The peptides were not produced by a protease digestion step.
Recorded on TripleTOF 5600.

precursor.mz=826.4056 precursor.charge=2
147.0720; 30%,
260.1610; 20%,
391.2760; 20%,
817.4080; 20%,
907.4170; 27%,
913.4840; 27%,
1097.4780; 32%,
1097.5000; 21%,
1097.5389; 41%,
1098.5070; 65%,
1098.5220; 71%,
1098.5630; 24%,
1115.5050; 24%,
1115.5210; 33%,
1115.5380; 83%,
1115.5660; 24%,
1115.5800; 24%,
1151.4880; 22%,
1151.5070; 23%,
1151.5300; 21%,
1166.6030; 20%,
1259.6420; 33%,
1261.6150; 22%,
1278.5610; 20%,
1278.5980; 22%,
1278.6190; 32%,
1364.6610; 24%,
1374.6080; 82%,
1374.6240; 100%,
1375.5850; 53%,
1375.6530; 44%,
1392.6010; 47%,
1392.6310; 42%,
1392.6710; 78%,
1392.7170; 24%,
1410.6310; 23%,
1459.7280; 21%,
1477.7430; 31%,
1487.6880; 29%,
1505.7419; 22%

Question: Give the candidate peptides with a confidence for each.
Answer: QLEDGRTLSDYNIQ
Match probability: 0.99

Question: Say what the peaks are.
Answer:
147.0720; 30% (y1),
260.1610; 20% (y2),
391.2760; 20% (unknown),
817.4080; 20% (prec-H2O^2+),
907.4170; 27% (unknown),
913.4840; 27% (b8),
1097.4780; 32% (unknown),
1097.5000; 21% (unknown),
1097.5389; 41% (b10-H2O),
1098.5070; 65% (b10-NH3),
1098.5220; 71% (unknown),
1098.5630; 24% (unknown),
1115.5050; 24% (unknown),
1115.5210; 33% (unknown),
1115.5380; 83% (b10),
1115.5660; 24% (unknown),
1115.5800; 24% (unknown),
1151.4880; 22% (unknown),
1151.5070; 23% (unknown),
1151.5300; 21% (unknown),
1166.6030; 20% (y10),
1259.6420; 33% (unknown),
1261.6150; 22% (b11-NH3),
1278.5610; 20% (unknown),
1278.5980; 22% (b11),
1278.6190; 32% (unknown),
1364.6610; 24% (a12),
1374.6080; 82% (unknown),
1374.6240; 100% (b12-H2O),
1375.5850; 53% (b12-NH3),
1375.6530; 44% (unknown),
1392.6010; 47% (unknown),
1392.6310; 42% (b12),
1392.6710; 78% (unknown),
1392.7170; 24% (unknown),
1410.6310; 23% (y12),
1459.7280; 21% (unknown),
1477.7430; 31% (a13),
1487.6880; 29% (b13-H2O),
1505.7419; 22% (b13)